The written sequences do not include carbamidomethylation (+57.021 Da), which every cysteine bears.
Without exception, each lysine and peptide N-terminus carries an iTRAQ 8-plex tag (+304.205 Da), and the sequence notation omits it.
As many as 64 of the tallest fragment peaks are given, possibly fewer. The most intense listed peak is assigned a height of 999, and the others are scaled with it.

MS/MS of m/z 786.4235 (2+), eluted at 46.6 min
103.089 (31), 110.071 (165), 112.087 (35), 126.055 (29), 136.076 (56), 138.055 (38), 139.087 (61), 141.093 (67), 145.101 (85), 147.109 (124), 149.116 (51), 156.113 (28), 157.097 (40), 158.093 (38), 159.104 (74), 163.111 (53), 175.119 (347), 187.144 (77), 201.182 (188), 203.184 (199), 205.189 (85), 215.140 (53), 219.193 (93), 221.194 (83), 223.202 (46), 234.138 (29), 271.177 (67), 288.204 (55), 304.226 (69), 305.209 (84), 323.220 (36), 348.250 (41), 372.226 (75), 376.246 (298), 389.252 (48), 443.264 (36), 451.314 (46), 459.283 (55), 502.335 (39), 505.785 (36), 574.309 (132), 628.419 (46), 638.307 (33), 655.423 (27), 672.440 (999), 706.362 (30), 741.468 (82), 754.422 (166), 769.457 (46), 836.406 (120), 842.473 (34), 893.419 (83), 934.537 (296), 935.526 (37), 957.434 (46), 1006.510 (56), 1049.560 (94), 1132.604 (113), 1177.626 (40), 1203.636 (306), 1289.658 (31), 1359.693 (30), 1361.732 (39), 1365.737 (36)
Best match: AM[+15.9949]DFN[+0.9840]GILTIR
Confidence in the match: 98%
Modifications: oxidation on M2 and deamidation on N5
Formula: C62[13C]7H114N17[15N]O21S
Calculated mass: 1570.8332 Da
Precursor error: -0.5 ppm
Bond coverage: 9 of 10
Measured neutral mass: 1570.832 Da
Residues whose order the peaks leave open: F4-N5
Fragment annotation:
y1 +R 175.12
y2 +I 288.20
y3 +T 389.25
y4 +L 502.34
y6 +GI 672.44
y8 +FN[+0.9840] 934.54
y9 +D 1049.56
b1 +A 376.25
b3 +M[+15.9949]D 638.31
b6 +FN[+0.9840]G 957.43
y1-NH3 158.09
y2-NH3 271.18
y3-NH3 372.23
y6-NH3 655.42
y7-H2O 769.46
y10-CH4SO 1132.60
b5-CH4SO 836.41
b7-CH4SO 1006.51
a1 348.25
p-CH4SO^2+ 754.42
int. LT-CO 187.14
int. LT 215.14
R-NH3 immonium 112.09

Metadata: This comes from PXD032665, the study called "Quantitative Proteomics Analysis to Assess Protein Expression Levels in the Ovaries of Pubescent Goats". The sample originates from Capra hircus. Sample details: strain: Anhui white goat; material: ovary; itraq mix: prepubertal and pubertal ovaries. Enzyme: trypsin. These spectra were measured on Q Exactive HF.